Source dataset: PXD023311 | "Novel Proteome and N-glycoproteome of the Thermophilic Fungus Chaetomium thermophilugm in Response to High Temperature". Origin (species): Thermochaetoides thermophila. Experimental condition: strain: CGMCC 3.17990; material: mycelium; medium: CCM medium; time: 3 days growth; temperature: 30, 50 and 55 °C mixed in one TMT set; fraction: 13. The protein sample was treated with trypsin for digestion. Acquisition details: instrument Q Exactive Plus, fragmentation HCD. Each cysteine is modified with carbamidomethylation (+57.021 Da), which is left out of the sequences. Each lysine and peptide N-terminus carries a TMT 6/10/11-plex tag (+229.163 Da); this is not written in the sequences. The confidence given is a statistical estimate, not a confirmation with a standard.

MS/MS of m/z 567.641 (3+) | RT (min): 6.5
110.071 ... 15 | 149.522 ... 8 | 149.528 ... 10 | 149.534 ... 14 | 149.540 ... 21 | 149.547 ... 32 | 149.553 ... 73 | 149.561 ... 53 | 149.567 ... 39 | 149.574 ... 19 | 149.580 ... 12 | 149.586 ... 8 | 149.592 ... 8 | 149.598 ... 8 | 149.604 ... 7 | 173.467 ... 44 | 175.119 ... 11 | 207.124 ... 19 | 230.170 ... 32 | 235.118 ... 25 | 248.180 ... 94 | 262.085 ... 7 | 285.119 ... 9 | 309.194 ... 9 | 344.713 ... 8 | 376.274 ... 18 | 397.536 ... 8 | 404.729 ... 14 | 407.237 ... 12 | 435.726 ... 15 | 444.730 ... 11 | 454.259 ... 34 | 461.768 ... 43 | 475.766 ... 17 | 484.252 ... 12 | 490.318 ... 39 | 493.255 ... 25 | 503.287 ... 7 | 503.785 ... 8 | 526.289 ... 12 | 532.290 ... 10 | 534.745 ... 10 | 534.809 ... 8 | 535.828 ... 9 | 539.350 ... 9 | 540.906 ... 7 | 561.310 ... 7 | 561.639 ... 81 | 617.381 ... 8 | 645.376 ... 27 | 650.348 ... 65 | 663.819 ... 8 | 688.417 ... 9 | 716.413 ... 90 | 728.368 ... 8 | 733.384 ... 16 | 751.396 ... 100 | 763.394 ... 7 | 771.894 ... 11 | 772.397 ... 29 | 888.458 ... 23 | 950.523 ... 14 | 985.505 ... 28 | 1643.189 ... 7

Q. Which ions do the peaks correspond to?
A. 110.071 Imm-H; 207.124 int PH-CO; 230.170 whole tag; 235.118 int PH; 262.085 int TC; 376.274 y1; 435.726 y5-H2O++; 444.730 y5++; 475.766 b7++; 484.252 y6-H2O++; 490.318 y2; 493.255 y6++; 526.289 b8++; 532.290 b3; 561.639 prec-H2O+++; 617.381 a4; 645.376 b4; 650.348 y3; 688.417 a5; 716.413 b5; 733.384 y4-H2O; 751.396 y4; 888.458 y5; 950.523 b7; 985.505 y6

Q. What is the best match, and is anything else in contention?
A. {"SQSIAPHTCNK": "99%"}

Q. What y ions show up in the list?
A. y1, y2, y3, y4, y5 and y6.